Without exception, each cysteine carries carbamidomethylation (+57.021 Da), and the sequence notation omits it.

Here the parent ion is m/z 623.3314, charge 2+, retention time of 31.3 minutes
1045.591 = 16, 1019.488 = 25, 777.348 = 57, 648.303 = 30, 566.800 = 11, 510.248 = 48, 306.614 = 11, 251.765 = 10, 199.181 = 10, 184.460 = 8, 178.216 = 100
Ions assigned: 199.18 a2, 510.25 y8 2+, 648.30 y6, 777.35 y7, 1019.49 y8
Assignment: LLK(gg)EGSSNQR
Chance of being right: 90%
Could also be: n/a
PTMs: a diglycine remnant of ubiquitin on K3
Chemical formula: C50H88N18O19
Calculated monoisotopic mass: 1244.6473 Da
Matched intensity: 52%
Backbone bonds with an ion: 3 of 9
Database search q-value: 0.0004
Protein: Eukaryotic translation initiation factor 4 gamma 1 (EIF4G1, Q04637)
Residues: 1450-1459
Species: Homo sapiens
Neutral mass: 1244.648 Da

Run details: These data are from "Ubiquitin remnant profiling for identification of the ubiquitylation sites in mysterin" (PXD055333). This one is from Homo sapiens. Sample conditions: strain: HEK293T; material: cells; genotype: mysterin RING finger mutant (H4014N) overexpression; extract: K-ε-GG ubiquitin remnant peptide enrichment. Protease: trypsin. Fragment spectra were generated by HCD and measured on Orbitrap Fusion Lumos.